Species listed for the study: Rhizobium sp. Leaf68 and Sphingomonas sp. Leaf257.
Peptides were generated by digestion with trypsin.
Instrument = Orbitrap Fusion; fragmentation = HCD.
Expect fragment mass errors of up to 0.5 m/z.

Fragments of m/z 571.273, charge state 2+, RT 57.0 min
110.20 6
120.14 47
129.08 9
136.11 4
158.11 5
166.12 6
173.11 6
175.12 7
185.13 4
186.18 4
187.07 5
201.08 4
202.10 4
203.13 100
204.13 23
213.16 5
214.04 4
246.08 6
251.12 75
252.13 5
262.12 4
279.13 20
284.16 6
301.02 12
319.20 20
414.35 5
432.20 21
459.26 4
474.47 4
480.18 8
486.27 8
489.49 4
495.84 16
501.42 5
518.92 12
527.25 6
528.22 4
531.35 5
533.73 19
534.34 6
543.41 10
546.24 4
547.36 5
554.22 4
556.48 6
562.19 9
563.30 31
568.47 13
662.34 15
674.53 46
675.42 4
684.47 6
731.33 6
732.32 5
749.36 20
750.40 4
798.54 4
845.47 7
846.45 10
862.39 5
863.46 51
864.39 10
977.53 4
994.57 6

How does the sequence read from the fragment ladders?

Precursor m/z 571.273, charge 2+, neutral mass 1140.531 Da.

y ions: C-terminus first, starting mass water plus a proton (19.018):
y2 204.13: +185.11 = a mass that would fit A + N, or G + K/Q
y3 319.20: +115.07 = D
y4 432.20: +113.00 = L/I
y5 563.30: +131.10 = M
y6 662.34: +99.04 = V
y7 749.36: +87.02 = S
y8 863.46: +114.10 = N
y9 994.57: +131.11 = M
Delta (MH+ - last y): 146.97 = F

Beginning at a proton (1.007), read the b ions from the N-terminus:
b2 279.13: +278.12 = a mass that would fit D + Y, or F + M, or M + M(+15.99)
b4 480.18: +201.05 = a mass that would fit N + S

What the steps support is FMNSVMLD{185.11}; they leave the rest open. I and L are not distinguished.

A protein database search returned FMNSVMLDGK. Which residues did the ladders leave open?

185.11: GK, 185.116 by calculation
Total: 1140.531 Da calculated, 1140.531 Da from the precursor.

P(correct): 99%
Fragment annotation: 129.08 is y1-H2O+, 186.18 is y2-H2O+, 187.07 is y2-NH3+, 204.13 is y2+, 251.12 is a2+, 279.13 is b2+, 319.20 is y3+, 432.20 is y4+, 480.18 is b4+, 546.24 is y5-NH3+, 563.30 is y5+, 662.34 is y6+, 731.33 is y7-H2O+, 749.36 is y7+, 750.40 is y7+ M+1, 845.47 is y8-H2O+, 846.45 is y8-NH3+, 863.46 is y8+, 864.39 is y8+ M+1, 994.57 is y9+